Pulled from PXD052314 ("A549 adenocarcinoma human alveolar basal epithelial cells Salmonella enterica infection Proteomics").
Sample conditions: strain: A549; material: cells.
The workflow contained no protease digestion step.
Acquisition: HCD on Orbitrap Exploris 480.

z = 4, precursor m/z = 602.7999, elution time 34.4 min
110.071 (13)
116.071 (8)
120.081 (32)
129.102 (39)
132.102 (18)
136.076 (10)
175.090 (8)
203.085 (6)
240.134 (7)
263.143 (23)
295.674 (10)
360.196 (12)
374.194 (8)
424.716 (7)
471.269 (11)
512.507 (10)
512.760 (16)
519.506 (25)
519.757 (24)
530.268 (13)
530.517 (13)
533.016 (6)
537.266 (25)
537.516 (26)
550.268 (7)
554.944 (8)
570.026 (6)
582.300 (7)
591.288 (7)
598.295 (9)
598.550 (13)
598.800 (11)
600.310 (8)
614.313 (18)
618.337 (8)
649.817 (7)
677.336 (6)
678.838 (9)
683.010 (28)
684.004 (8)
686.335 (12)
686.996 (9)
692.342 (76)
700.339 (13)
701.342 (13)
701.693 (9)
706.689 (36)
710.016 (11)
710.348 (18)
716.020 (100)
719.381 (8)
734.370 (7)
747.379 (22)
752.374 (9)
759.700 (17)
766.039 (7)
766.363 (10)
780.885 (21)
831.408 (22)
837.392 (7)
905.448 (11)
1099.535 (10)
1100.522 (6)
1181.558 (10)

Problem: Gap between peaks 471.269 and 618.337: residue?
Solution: The spacing of 147.068 matches phenylalanine (F), whose residue mass is 147.068.

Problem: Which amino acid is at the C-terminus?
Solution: The residue is leucine or isoleucine (L/I).

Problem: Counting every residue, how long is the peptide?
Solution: Number of residues: 21.

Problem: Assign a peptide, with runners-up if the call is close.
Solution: RKGEFETGFEKGGQTREHAML (prob. 0.99)

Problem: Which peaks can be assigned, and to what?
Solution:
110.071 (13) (imm(H))
116.071 (8) (unassigned)
120.081 (32) (imm(F))
129.102 (39) (unassigned)
132.102 (18) (y1)
136.076 (10) (unassigned)
175.090 (8) (int AM-CO)
203.085 (6) (int AM)
240.134 (7) (unassigned)
263.143 (23) (y2)
295.674 (10) (unassigned)
360.196 (12) (unassigned)
374.194 (8) (b6++)
424.716 (7) (b7++)
471.269 (11) (b4)
512.507 (10) (unassigned)
512.760 (16) (unassigned)
519.506 (25) (unassigned)
519.757 (24) (unassigned)
530.268 (13) (unassigned)
530.517 (13) (unassigned)
533.016 (6) (unassigned)
537.266 (25) (unassigned)
537.516 (26) (unassigned)
550.268 (7) (y10++)
554.944 (8) (unassigned)
570.026 (6) (unassigned)
582.300 (7) (unassigned)
591.288 (7) (b10++)
598.295 (9) (prec-H2O++++)
598.550 (13) (prec-NH3++++)
598.800 (11) (prec-NH3++++ 13C)
600.310 (8) (unassigned)
614.313 (18) (y11++)
618.337 (8) (b5)
649.817 (7) (unassigned)
677.336 (6) (unassigned)
678.838 (9) (y12++)
683.010 (28) (unassigned)
684.004 (8) (unassigned)
686.335 (12) (unassigned)
686.996 (9) (unassigned)
692.342 (76) (b18+++)
700.339 (13) (unassigned)
701.342 (13) (unassigned)
701.693 (9) (unassigned)
706.689 (36) (unassigned)
710.016 (11) (unassigned)
710.348 (18) (unassigned)
716.020 (100) (b19+++)
719.381 (8) (a6)
734.370 (7) (unassigned)
747.379 (22) (b6)
752.374 (9) (y13++)
759.700 (17) (b20+++)
766.039 (7) (unassigned)
766.363 (10) (unassigned)
780.885 (21) (y14++)
831.408 (22) (y15++)
837.392 (7) (unassigned)
905.448 (11) (b8)
1099.535 (10) (y10)
1100.522 (6) (unassigned)
1181.558 (10) (b10)